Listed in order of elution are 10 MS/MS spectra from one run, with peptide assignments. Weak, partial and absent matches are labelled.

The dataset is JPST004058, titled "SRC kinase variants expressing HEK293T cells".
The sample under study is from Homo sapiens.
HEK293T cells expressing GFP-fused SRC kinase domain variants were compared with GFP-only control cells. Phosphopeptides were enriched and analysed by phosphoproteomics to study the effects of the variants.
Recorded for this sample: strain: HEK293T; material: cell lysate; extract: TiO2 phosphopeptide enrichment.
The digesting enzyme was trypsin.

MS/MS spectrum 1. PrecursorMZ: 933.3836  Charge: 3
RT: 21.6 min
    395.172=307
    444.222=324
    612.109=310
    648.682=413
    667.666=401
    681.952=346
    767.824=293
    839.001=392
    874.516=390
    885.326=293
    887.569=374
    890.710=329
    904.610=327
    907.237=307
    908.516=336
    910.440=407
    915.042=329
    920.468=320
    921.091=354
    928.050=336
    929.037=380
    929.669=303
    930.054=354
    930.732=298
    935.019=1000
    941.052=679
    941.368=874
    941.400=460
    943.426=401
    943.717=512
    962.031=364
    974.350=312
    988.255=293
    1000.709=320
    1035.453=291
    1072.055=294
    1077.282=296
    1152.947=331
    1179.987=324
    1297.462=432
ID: HQEVQDQDPVFQGSDSSGY[Phospho]QSDHK, less likely; else ESSPLFDDGQPWGEET[Phospho]EDGIMHNK, less likely
Identified fragments for the first candidate:
    395.172=307 b3
    444.222=324 ?
    612.109=310 ?
    648.682=413 ?
    667.666=401 ?
    681.952=346 ?
    767.824=293 ?
    839.001=392 ?
    874.516=390 ?
    885.326=293 ?
    887.569=374 ?
    890.710=329 ?
    904.610=327 ?
    907.237=307 ?
    908.516=336 ?
    910.440=407 ?
    915.042=329 ?
    920.468=320 ?
    921.091=354 ?
    928.050=336 ?
    929.037=380 ?
    929.669=303 ?
    930.054=354 ?
    930.732=298 ?
    935.019=1000 ?
    941.052=679 ?
    941.368=874 ?
    941.400=460 ?
    943.426=401 ?
    943.717=512 ?
    962.031=364 ?
    974.350=312 ?
    988.255=293 ?
    1000.709=320 ?
    1035.453=291 ?
    1072.055=294 ?
    1077.282=296 ?
    1152.947=331 y20(2+)
    1179.987=324 ?
    1297.462=432 ?

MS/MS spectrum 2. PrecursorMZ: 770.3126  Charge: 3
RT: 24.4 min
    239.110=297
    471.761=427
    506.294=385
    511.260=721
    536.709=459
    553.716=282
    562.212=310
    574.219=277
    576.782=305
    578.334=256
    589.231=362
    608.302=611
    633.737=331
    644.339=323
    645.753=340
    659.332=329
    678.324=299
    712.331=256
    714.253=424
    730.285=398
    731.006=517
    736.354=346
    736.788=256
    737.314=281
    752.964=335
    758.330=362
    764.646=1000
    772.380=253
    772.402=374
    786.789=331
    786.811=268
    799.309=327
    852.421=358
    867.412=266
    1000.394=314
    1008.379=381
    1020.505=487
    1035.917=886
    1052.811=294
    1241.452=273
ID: THSEEKPY[Phospho]TC[Carbamidomethyl]EEC[Carbamidomethyl]GNIFK, highly likely
Theoretical neutral mass: 2307.9178 Da
Cleavages seen: 5 of 17
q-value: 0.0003
Species: Homo sapiens
Identified fragments:
    239.110=297 b2
    471.761=427 ?
    506.294=385 ?
    511.260=721 ?
    536.709=459 ?
    553.716=282 ?
    562.212=310 ?
    574.219=277 ?
    576.782=305 ?
    578.334=256 y5
    589.231=362 ?
    608.302=611 ?
    633.737=331 ?
    644.339=323 ?
    645.753=340 ?
    659.332=329 ?
    678.324=299 ?
    712.331=256 b6
    714.253=424 ?
    730.285=398 ?
    731.006=517 ?
    736.354=346 ?
    736.788=256 ?
    737.314=281 ?
    752.964=335 ?
    758.330=362 ?
    764.646=1000 parent-NH3(3+)
    772.380=253 ?
    772.402=374 ?
    786.789=331 ?
    786.811=268 ?
    799.309=327 y12(2+)
    852.421=358 ?
    867.412=266 y7
    1000.394=314 ?
    1008.379=381 b16(2+)
    1020.505=487 ?
    1035.917=886 y16(2+)
    1052.811=294 ?
    1241.452=273 ?

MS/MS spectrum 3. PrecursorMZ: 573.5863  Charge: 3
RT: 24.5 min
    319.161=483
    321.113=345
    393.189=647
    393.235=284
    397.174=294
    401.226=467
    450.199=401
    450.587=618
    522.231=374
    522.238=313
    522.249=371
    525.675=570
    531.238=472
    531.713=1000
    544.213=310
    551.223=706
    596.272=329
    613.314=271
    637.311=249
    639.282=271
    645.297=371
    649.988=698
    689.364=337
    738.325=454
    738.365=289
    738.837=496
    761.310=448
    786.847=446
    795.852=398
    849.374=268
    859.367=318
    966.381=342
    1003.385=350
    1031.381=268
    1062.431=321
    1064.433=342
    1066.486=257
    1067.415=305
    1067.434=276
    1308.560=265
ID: ENGEVKPY[Phospho]SIEMSR, highly likely
Theoretical neutral mass: 1717.7383 Da
Cleavages seen: 5 of 13
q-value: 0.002
Species: Homo sapiens
Identified fragments:
    319.161=483 ?
    321.113=345 ?
    393.189=647 y3
    393.235=284 ?
    397.174=294 ?
    401.226=467 ?
    450.199=401 ?
    450.587=618 ?
    522.231=374 y4
    522.238=313 ?
    522.249=371 ?
    525.675=570 ?
    531.238=472 ?
    531.713=1000 y8(2+)
    544.213=310 ?
    551.223=706 ?
    596.272=329 ?
    613.314=271 ?
    637.311=249 ?
    639.282=271 ?
    645.297=371 y10(2+)
    649.988=698 ?
    689.364=337 ?
    738.325=454 y12(2+)
    738.365=289 ?
    738.837=496 ?
    761.310=448 ?
    786.847=446 y13-NH3(2+)
    795.852=398 ?
    849.374=268 ?
    859.367=318 ?
    966.381=342 ?
    1003.385=350 ?
    1031.381=268 ?
    1062.431=321 y8
    1064.433=342 ?
    1066.486=257 ?
    1067.415=305 b9-NH3
    1067.434=276 ?
    1308.560=265 b11-H2O

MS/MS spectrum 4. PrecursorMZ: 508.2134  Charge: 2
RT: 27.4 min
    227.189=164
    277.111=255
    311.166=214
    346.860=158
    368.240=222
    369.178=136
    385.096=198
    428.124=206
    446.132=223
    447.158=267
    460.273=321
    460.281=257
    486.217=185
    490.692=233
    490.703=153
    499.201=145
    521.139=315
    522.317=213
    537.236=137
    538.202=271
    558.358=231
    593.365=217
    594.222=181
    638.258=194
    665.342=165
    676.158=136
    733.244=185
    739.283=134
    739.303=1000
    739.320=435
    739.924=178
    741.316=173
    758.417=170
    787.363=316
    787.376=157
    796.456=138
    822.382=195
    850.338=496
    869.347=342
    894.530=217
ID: FETTY[Phospho]FK, highly likely
Theoretical neutral mass: 1014.4100 Da
Cleavages seen: 2 of 6
Species: Homo sapiens
Identified fragments:
    227.189=164 ?
    277.111=255 ?
    311.166=214 ?
    346.860=158 ?
    368.240=222 ?
    369.178=136 ?
    385.096=198 ?
    428.124=206 ?
    446.132=223 ?
    447.158=267 ?
    460.273=321 ?
    460.281=257 ?
    486.217=185 ?
    490.692=233 ?
    490.703=153 ?
    499.201=145 parent-H2O(2+)
    521.139=315 ?
    522.317=213 ?
    537.236=137 ?
    538.202=271 ?
    558.358=231 ?
    593.365=217 ?
    594.222=181 ?
    638.258=194 y4
    665.342=165 ?
    676.158=136 ?
    733.244=185 ?
    739.283=134 ?
    739.303=1000 y5
    739.320=435 ?
    739.924=178 ?
    741.316=173 ?
    758.417=170 ?
    787.363=316 ?
    787.376=157 ?
    796.456=138 ?
    822.382=195 ?
    850.338=496 y6-H2O
    869.347=342 ?
    894.530=217 ?

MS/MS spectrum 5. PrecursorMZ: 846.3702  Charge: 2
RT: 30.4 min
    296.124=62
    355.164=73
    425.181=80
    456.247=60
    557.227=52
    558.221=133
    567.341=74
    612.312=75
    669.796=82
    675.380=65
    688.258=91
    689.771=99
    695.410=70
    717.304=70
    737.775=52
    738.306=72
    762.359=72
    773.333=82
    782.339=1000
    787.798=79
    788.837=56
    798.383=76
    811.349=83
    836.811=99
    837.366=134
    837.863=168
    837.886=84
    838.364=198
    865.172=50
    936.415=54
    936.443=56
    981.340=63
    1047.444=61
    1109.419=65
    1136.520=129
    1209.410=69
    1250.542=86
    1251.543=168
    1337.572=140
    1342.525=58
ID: AGPESDAQY[Phospho]QFTGIK, highly likely
Theoretical neutral mass: 1690.7240 Da
Cleavages seen: 5 of 14
Species: Homo sapiens
Identified fragments:
    296.124=62 ?
    355.164=73 b4
    425.181=80 ?
    456.247=60 ?
    557.227=52 b6
    558.221=133 ?
    567.341=74 ?
    612.312=75 ?
    669.796=82 ?
    675.380=65 y6-H2O
    688.258=91 ?
    689.771=99 ?
    695.410=70 ?
    717.304=70 ?
    737.775=52 ?
    738.306=72 b8-H2O
    762.359=72 ?
    773.333=82 y13-H2O(2+)
    782.339=1000 y13(2+)
    787.798=79 ?
    788.837=56 ?
    798.383=76 ?
    811.349=83 ?
    836.811=99 ?
    837.366=134 parent-H2O(2+)
    837.863=168 parent-NH3(2+)
    837.886=84 ?
    838.364=198 parent-NH3(2+) 13C
    865.172=50 ?
    936.415=54 y7
    936.443=56 ?
    981.340=63 b9-H2O
    1047.444=61 y8-NH3
    1109.419=65 ?
    1136.520=129 ?
    1209.410=69 ?
    1250.542=86 y10
    1251.543=168 ?
    1337.572=140 y11
    1342.525=58 ?

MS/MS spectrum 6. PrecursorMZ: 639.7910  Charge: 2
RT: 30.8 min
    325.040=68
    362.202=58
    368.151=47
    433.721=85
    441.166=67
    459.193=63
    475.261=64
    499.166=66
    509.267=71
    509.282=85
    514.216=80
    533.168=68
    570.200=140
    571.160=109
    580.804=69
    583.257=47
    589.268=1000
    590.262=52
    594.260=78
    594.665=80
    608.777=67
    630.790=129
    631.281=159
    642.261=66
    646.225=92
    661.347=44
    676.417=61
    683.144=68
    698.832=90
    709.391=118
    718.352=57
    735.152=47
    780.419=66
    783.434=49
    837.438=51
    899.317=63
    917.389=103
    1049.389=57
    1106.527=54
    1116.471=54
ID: TPY[Phospho]GASIFQSK, almost certain
Theoretical neutral mass: 1277.5693 Da
Cleavages seen: 6 of 10
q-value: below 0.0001
Identified fragments:
    325.040=68 ?
    362.202=58 y3
    368.151=47 ?
    433.721=85 ?
    441.166=67 ?
    459.193=63 ?
    475.261=64 ?
    499.166=66 b4
    509.267=71 y4
    509.282=85 ?
    514.216=80 ?
    533.168=68 ?
    570.200=140 b5
    571.160=109 ?
    580.804=69 ?
    583.257=47 ?
    589.268=1000 y10(2+)
    590.262=52 ?
    594.260=78 ?
    594.665=80 ?
    608.777=67 ?
    630.790=129 parent-H2O(2+)
    631.281=159 parent-NH3(2+)
    642.261=66 ?
    646.225=92 ?
    661.347=44 ?
    676.417=61 ?
    683.144=68 ?
    698.832=90 ?
    709.391=118 y6
    718.352=57 ?
    735.152=47 ?
    780.419=66 y7
    783.434=49 ?
    837.438=51 y8
    899.317=63 ?
    917.389=103 b8
    1049.389=57 ?
    1106.527=54 ?
    1116.471=54 ?

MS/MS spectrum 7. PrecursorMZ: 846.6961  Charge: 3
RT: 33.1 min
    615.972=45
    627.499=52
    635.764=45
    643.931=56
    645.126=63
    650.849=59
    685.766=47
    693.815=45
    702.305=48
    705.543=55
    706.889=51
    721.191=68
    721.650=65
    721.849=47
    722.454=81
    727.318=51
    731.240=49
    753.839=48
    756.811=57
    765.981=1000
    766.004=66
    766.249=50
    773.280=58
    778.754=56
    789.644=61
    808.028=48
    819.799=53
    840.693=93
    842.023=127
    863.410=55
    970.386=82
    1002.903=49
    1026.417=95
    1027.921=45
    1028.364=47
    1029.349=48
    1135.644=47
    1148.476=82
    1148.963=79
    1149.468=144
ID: EIPFNEDPNPNTHSS[Phospho]GPST[Phospho]PLK, less likely; else EIPFNEDPNPNTHS[Phospho]SGPST[Phospho]PLK, less likely; else EIPFNEDPNPNTHSS[Phospho]GPS[Phospho]TPLK, less likely; else EIPFNEDPNPNTHSSGPS[Phospho]T[Phospho]PLK, less likely
The doubt is over which residue is modified.
Identified fragments for the first candidate:
    615.972=45 ?
    627.499=52 ?
    635.764=45 ?
    643.931=56 ?
    645.126=63 ?
    650.849=59 ?
    685.766=47 ?
    693.815=45 ?
    702.305=48 ?
    705.543=55 ?
    706.889=51 ?
    721.191=68 ?
    721.650=65 ?
    721.849=47 ?
    722.454=81 ?
    727.318=51 ?
    731.240=49 ?
    753.839=48 ?
    756.811=57 ?
    765.981=1000 y20(3+)
    766.004=66 ?
    766.249=50 ?
    773.280=58 ?
    778.754=56 ?
    789.644=61 ?
    808.028=48 ?
    819.799=53 ?
    840.693=93 parent-H2O(3+)
    842.023=127 ?
    863.410=55 ?
    970.386=82 ?
    1002.903=49 ?
    1026.417=95 y18(2+)
    1027.921=45 ?
    1028.364=47 ?
    1029.349=48 ?
    1135.644=47 ?
    1148.476=82 y20(2+)
    1148.963=79 ?
    1149.468=144 ?

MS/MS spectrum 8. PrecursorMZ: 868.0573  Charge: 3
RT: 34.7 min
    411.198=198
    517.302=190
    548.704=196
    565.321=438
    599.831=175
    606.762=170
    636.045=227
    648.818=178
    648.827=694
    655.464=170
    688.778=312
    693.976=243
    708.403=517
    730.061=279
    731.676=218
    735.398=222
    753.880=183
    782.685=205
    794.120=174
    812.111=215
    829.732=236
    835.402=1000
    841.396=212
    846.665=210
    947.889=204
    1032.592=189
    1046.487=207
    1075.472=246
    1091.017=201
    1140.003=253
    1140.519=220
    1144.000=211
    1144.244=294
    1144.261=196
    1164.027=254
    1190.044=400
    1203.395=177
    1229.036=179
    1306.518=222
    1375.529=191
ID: SHVSSEPY[Phospho]EPIS[Phospho]PPQVPVVHEK, more likely than not; else SHVSS[Phospho]EPYEPIS[Phospho]PPQVPVVHEK, less likely
The doubt is over which residue is modified.
Species: Homo sapiens
Identified fragments for the first candidate:
    411.198=198 b4
    517.302=190 ?
    548.704=196 b9(2+)
    565.321=438 y10(2+)
    599.831=175 y11-H3PO4(2+)
    606.762=170 ?
    636.045=227 ?
    648.818=178 y11(2+)
    648.827=694 ?
    655.464=170 ?
    688.778=312 ?
    693.976=243 ?
    708.403=517 y6
    730.061=279 ?
    731.676=218 ?
    735.398=222 ?
    753.880=183 y13(2+)
    782.685=205 ?
    794.120=174 ?
    812.111=215 ?
    829.732=236 ?
    835.402=1000 parent-H3PO4(3+)
    841.396=212 ?
    846.665=210 ?
    947.889=204 b16(2+)
    1032.592=189 y9
    1046.487=207 b19-H3PO4(2+)
    1075.472=246 ?
    1091.017=201 y19-H3PO4(2+)
    1140.003=253 y19(2+)
    1140.519=220 ?
    1144.000=211 ?
    1144.244=294 ?
    1144.261=196 ?
    1164.027=254 b20(2+)
    1190.044=400 ?
    1203.395=177 ?
    1229.036=179 ?
    1306.518=222 b11
    1375.529=191 b12-H3PO4

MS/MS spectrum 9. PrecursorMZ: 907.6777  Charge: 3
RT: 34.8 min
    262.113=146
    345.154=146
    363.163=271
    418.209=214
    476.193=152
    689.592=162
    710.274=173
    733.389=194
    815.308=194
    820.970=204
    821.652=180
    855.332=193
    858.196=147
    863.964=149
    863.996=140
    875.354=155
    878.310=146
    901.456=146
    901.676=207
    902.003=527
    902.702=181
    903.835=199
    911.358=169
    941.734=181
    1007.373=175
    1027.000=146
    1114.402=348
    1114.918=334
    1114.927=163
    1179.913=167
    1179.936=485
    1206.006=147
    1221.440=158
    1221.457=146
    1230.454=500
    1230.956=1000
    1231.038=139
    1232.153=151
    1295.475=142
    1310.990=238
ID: NFTMDTESSVY[Phospho]NFEGEDY[Phospho]REK, about even
Identified fragments:
    262.113=146 b2
    345.154=146 b3-H2O
    363.163=271 b3
    418.209=214 ?
    476.193=152 b4-H2O
    689.592=162 ?
    710.274=173 b6
    733.389=194 ?
    815.308=194 ?
    820.970=204 ?
    821.652=180 ?
    855.332=193 ?
    858.196=147 ?
    863.964=149 ?
    863.996=140 ?
    875.354=155 ?
    878.310=146 ?
    901.456=146 ?
    901.676=207 parent-H2O(3+)
    902.003=527 parent-NH3(3+)
    902.702=181 ?
    903.835=199 ?
    911.358=169 ?
    941.734=181 ?
    1007.373=175 ?
    1027.000=146 ?
    1114.402=348 y17(2+)
    1114.918=334 ?
    1114.927=163 ?
    1179.913=167 ?
    1179.936=485 y18(2+)
    1206.006=147 ?
    1221.440=158 y19-H2O(2+)
    1221.457=146 ?
    1230.454=500 y19(2+)
    1230.956=1000 y19(2+) 13C
    1231.038=139 ?
    1232.153=151 ?
    1295.475=142 y20-NH3(2+)
    1310.990=238 ?

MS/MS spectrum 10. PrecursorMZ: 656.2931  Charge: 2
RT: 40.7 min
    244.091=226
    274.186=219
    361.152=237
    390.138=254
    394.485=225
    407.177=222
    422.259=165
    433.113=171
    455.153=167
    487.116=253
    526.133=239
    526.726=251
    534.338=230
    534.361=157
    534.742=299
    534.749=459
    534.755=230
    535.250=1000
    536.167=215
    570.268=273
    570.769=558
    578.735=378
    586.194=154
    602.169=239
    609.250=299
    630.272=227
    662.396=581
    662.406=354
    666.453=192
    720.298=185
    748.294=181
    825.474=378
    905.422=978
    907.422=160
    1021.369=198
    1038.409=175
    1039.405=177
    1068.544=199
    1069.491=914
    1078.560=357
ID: DGAYY[Phospho]QLFVR, more likely than not; else DGAY[Phospho]YQLFVR, less likely
The doubt is over which residue is modified.
Species: Homo sapiens
Identified fragments for the first candidate:
    244.091=226 b3
    274.186=219 y2
    361.152=237 ?
    390.138=254 ?
    394.485=225 ?
    407.177=222 ?
    422.259=165 ?
    433.113=171 ?
    455.153=167 ?
    487.116=253 ?
    526.133=239 ?
    526.726=251 ?
    534.338=230 y4
    534.361=157 ?
    534.742=299 ?
    534.749=459 y7(2+)
    534.755=230 ?
    535.250=1000 ?
    536.167=215 ?
    570.268=273 y8(2+)
    570.769=558 ?
    578.735=378 ?
    586.194=154 ?
    602.169=239 ?
    609.250=299 ?
    630.272=227 ?
    662.396=581 y5
    662.406=354 ?
    666.453=192 ?
    720.298=185 ?
    748.294=181 ?
    825.474=378 ?
    905.422=978 y6
    907.422=160 ?
    1021.369=198 b8-NH3
    1038.409=175 b8
    1039.405=177 b8 13C
    1068.544=199 ?
    1069.491=914 ?
    1078.560=357 ?